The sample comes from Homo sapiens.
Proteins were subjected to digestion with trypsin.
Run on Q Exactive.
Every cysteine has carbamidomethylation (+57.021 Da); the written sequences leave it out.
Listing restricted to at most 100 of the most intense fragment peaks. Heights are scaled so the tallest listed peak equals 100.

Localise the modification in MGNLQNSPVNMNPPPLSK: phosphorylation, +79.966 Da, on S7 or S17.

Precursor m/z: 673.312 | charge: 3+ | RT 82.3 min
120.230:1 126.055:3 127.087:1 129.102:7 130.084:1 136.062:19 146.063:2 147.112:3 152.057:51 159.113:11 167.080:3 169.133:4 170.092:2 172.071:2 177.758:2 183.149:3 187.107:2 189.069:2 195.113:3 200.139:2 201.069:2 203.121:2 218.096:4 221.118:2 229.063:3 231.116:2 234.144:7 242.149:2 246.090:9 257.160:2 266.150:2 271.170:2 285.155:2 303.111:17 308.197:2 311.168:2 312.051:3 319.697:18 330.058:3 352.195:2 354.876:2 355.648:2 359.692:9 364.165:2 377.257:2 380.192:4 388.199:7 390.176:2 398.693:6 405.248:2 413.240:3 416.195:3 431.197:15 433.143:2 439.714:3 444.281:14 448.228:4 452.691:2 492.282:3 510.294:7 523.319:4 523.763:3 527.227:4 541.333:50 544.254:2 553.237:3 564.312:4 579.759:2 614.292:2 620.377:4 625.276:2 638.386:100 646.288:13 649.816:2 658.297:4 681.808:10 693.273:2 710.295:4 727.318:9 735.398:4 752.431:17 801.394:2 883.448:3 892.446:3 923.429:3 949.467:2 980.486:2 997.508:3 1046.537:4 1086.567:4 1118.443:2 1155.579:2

The modification is placed on S7, which gives MGNLQNS(ph)PVNMNPPPLSK. The fragment evidence, y6 2+ at 319.697, y5 at 541.333 and y6 at 638.386, agrees with S7 but not with S17.

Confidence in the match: 99%
Marked peaks: y1-H2O at 129.102 | y1-NH3 at 130.084 | y1 at 147.112 | int(GN) at 172.071 | b2 at 189.069 | int(PP) at 195.113 | int(NM-CO) at 218.096 | y2 at 234.144 | int(LQ) at 242.149 | int(NM) at 246.090 | y5 2+ at 271.170 | int(GNL) at 285.155 | b3 at 303.111 | int(PPL) at 308.197 | int(PVN) at 311.168 | y6 2+ at 319.697 | a4 at 388.199 | int(PPPL) at 405.248 | b4 at 416.195 | y4 at 444.281 | int(PPPLS) at 492.282 | y5-H2O at 523.319 | b5-NH3 at 527.227 | y5 at 541.333 | b5 at 544.254 | y6-H2O at 620.377 | y6 at 638.386 | b6 at 658.297 | b7-H3PO4 at 727.318 | y7-NH3 at 735.398 | y7 at 752.431 | y9-NH3 at 980.486 | y9 at 997.508